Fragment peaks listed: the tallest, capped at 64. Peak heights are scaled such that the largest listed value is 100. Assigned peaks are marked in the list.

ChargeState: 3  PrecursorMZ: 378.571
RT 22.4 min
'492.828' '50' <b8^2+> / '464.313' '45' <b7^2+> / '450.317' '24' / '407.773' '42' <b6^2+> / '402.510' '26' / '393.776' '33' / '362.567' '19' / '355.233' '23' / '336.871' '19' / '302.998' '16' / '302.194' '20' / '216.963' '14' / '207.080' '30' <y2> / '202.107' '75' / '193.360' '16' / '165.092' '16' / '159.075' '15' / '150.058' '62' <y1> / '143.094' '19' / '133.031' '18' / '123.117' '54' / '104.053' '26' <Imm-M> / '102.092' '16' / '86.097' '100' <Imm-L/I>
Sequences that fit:
1. RRKFLLLGM 0.90
Modified residues: none | Elemental formula: C52H92N16O10S | Share of listed intensity explained: 46% | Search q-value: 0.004 | From protein: Cerebral cavernous malformations 2 protein-like (CCM2L, Q9NUG4)

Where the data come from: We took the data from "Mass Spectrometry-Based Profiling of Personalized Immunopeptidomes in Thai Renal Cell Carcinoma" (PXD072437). The sample was obtained from Homo sapiens. Experimental condition: material: kidney tumour tissue; clinical group: renal cell carcinoma; extract: HLA class I immunopeptides (W6/32 immunoprecipitation); fraction: 7. No protease was used to prepare these peptides. Which instrument? Q Exactive HF.